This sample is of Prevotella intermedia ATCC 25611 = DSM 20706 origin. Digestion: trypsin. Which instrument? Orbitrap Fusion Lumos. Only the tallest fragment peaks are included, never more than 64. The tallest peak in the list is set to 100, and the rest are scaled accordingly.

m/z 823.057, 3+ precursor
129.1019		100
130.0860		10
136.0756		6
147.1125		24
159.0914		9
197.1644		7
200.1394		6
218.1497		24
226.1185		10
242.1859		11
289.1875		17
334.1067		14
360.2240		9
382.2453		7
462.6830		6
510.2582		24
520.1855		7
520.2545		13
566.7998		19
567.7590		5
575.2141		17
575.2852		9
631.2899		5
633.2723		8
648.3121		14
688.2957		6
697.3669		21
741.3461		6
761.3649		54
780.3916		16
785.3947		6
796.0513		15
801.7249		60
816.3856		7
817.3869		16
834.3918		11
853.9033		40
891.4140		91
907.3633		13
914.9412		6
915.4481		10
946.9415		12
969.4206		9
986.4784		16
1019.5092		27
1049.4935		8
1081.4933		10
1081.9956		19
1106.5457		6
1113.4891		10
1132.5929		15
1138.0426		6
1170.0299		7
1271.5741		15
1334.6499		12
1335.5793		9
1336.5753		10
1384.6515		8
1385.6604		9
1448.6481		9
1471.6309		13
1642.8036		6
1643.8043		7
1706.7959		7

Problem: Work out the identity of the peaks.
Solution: y1 +K 147.1125, y2 +A 218.1497, y3 +A 289.1875, y4 +A 360.2240, y5 +C(+57.02) 520.2545, y6 +Q 648.3121, y7 +W 834.3918, y8 +G 891.4140, y9 +K 1019.5092, y9 2+ 510.2582, y10 +L 1132.5929, y10 2+ 566.7998, y12 +SD 1334.6499, y13 2+ +M(+15.99) 741.3461, y15 +PQ 1706.7959, y15 2+ 853.9033, y16 2+ +W 946.9415, y19 2+ +GM(+15.99)E 1113.4891, y20 2+ +L 1170.0299, b2 +KL 242.1859, b5 +GM(+15.99)E 575.2852, b6 +W 761.3649, b8 +PQ 986.4784, b11 +M(+15.99)SD 1335.5793, b12 +L 1448.6481, b14 2+ +KG 817.3869, y1-H2O 129.1019, y1-NH3 130.0860, y2-H2O 200.1394, y6-NH3 631.2899, y15-CH4SO 1642.8036, y16-CH4SO 2+ 914.9412, y19-CH4SO 2+ 1081.4933, b4-CH4SO 382.2453, b6-CH4SO 697.3669, b11-CH4SO 1271.5741, b12-CH4SO 1384.6515, precursor-CH4SO 3+ 801.7249, int(PQ) 226.1185, int(GM(+15.99)E) 334.1067, int(GM(+15.99)EW) 520.1855, int(PQM(+15.99)SD) 575.2141, int(PQM(+15.99)SDL) 688.2957, imm(W) 159.0914, y16-CH4SO 2+ 13C 915.4481, y19-CH4SO 2+ 13C 1081.9956, b11 13C 1336.5753, b12-CH4SO 13C 1385.6604, y15-CH4SO 13C 1643.8043

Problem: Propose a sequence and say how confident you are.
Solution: KLGM(+15.99)EWPQM(+15.99)SDLKGWQC(+57.02)AAAK, 99%

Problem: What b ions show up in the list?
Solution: b2, b5, b6, b8, b11, b12 and b14.

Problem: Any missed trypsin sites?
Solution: 2 (after K1 and K13).

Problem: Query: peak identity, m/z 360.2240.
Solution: The m/z 360.2240 peak is y4, meaning the last 4 residues (AAAK), charge 1+.

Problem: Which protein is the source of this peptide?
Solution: Thioredoxin (CTM62_03315, A0A2D3L5P3), residues 222 to 242 (other genes whose proteins hold it: 9).